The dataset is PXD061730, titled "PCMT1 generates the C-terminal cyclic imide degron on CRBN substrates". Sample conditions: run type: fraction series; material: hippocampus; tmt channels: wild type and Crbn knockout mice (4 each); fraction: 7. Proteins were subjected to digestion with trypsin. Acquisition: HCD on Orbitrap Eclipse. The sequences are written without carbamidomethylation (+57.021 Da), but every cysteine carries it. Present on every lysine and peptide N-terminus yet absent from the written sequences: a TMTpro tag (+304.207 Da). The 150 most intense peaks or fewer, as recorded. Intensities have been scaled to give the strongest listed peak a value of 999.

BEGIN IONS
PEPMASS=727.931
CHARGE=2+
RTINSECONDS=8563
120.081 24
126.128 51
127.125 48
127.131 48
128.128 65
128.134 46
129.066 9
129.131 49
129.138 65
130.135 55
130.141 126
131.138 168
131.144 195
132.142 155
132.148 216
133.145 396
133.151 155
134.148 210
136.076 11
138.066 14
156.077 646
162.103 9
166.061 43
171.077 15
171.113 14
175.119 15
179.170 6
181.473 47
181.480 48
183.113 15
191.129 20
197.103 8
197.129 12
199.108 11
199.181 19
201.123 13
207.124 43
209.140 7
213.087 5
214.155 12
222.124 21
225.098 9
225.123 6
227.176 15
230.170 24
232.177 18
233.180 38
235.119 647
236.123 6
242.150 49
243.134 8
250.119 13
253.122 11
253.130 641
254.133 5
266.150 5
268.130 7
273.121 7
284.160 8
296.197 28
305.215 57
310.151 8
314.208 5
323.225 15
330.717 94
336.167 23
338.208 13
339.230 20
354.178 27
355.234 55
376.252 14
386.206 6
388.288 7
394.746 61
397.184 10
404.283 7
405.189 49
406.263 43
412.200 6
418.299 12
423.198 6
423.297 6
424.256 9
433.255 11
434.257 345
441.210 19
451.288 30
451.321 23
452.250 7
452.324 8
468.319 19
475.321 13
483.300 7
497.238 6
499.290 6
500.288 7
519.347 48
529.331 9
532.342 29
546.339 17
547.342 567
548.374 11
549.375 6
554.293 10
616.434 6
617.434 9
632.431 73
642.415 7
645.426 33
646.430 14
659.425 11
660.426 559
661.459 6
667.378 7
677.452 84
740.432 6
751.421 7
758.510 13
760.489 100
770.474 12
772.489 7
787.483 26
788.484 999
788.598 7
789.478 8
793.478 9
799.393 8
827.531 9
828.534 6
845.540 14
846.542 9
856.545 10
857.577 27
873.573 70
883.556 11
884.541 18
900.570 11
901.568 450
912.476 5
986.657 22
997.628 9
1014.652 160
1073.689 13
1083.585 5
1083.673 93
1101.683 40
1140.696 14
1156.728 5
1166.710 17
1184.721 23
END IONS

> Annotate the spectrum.
156.077 y1 | 253.130 y2 | 354.178 y3 | 441.210 y4 | 554.293 y5 | 667.378 y6 | 434.257 b1 | 547.342 b2 | 660.426 b3 | 788.484 b4 | 901.568 b5 | 1014.652 b6 | 1101.683 b7 | 138.066 y1-H2O | 235.119 y2-H2O | 336.167 y3-H2O | 423.198 y4-H2O | 529.331 b2-H2O | 642.415 b3-H2O | 770.474 b4-H2O | 883.556 b5-H2O | 884.541 b5-NH3 | 997.628 b6-NH3 | 1083.673 b7-H2O | 1184.721 b8-H2O | 406.263 a1 | 519.347 a2 | 632.431 a3 | 760.489 a4 | 873.573 a5 | 986.657 a6 | 1073.689 a7 | 171.113 internal TP-CO | 183.113 internal LS-H2O | 199.108 internal TP | 199.181 internal LL-CO | 201.123 internal LS | 214.155 internal LQ-CO | 227.176 internal LL | 242.150 internal LQ | 296.197 internal LLS-H2O | 314.208 internal LLS | 355.234 internal LLQ | 468.319 internal LLQL | 305.215 intact tag | 126.128 reporter ion | 127.125 reporter ion | 127.131 reporter ion | 128.128 reporter ion | 128.134 reporter ion | 129.131 reporter ion | 129.138 reporter ion | 130.135 reporter ion | 130.141 reporter ion | 131.138 reporter ion | 131.144 reporter ion | 132.142 reporter ion | 132.148 reporter ion | 133.145 reporter ion | 133.151 reporter ion | 134.148 reporter ion | 236.123 y2-H2O M+1 | 254.133 y2 M+1

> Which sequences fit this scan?
  ELLQLLSTPH	high, 99%

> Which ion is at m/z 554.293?
The signal at m/z 554.293 is annotated y5: the last 5 residues (LSTPH), charge 1+.

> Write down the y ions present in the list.
y1, y2, y3, y4, y5 and y6.

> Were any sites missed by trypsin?
No missed cleavages.

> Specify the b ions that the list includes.
b1, b2, b3, b4, b5, b6 and b7.